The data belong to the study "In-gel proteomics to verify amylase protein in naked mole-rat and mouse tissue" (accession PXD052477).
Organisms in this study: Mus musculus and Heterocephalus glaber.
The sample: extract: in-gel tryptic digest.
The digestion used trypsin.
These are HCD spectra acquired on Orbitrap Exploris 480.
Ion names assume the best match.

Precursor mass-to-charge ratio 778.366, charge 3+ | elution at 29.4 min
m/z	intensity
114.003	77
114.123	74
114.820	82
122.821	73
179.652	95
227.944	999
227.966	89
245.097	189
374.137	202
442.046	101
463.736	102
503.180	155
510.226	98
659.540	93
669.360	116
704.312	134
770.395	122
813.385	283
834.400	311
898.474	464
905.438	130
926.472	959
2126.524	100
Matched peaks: y4 (510.226), y7 +PVQ (834.400), y8 +A (905.438), y12(2+) (704.312), b8 (813.385), b9 +L (926.472), b9(2+) (463.736), a9 (898.474), PM(ox)E internal (374.137), PM(ox)EE internal (503.180), PVQDTK internal (669.360)
Top candidate: SDTQRGPALPM(ox)EEAPVQDTKM(ox)
ID confidence: 90%
Formula: C95H157N27O37S2 | Calculated monoisotopic mass: 2332.0675 Da | Matched intensity: 59% | Bonds covered: 5 of 20 | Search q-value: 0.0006 | Protein: CapZ-interacting protein (Rcsd1, A0AAX6Q1H3) | Residues: 495-515 | Taxon: Heterocephalus glaber | Measured neutral mass: 2332.076 Da | Residues whose order the peaks leave open: S1-A8, P10-E13, P15-Q17, D18-M21